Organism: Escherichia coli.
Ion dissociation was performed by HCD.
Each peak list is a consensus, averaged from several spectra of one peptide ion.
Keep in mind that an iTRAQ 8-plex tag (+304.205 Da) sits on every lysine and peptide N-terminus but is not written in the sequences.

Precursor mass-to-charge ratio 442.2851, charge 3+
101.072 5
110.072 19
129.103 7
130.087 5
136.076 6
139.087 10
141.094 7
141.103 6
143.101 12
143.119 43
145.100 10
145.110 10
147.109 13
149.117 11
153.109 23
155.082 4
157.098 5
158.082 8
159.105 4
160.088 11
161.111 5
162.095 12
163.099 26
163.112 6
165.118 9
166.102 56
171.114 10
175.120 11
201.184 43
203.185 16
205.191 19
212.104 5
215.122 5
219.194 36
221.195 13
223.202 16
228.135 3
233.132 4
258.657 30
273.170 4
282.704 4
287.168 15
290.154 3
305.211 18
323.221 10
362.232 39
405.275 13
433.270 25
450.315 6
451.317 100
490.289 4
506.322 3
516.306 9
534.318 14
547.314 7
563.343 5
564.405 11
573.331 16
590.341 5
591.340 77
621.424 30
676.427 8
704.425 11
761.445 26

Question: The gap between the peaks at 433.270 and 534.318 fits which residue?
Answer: Peak-to-peak difference 101.048; matches threonine (T), residue mass 101.048.

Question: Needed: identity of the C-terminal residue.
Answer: K = lysine.

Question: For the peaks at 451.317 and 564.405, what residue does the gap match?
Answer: The peaks are 113.088 apart, matching leucine or isoleucine (L/I) with residue mass 113.084.

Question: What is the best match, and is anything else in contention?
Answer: GATGLGLK
Certainty: 0.99

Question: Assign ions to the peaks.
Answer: 228.14 -> int. GLG | 282.70 -> y(2)++ | 305.21 -> tag ion | 362.23 -> b(1) | 405.28 -> a(2) | 433.27 -> b(2) | 451.32 -> y(1) | 506.32 -> a(3) | 516.31 -> b(3)-H2O | 534.32 -> b(3) | 563.34 -> a(4) | 564.41 -> y(2) | 573.33 -> b(4)-H2O | 591.34 -> b(4) | 621.42 -> y(3) | 676.43 -> a(5) | 704.43 -> b(5) | 761.45 -> b(6)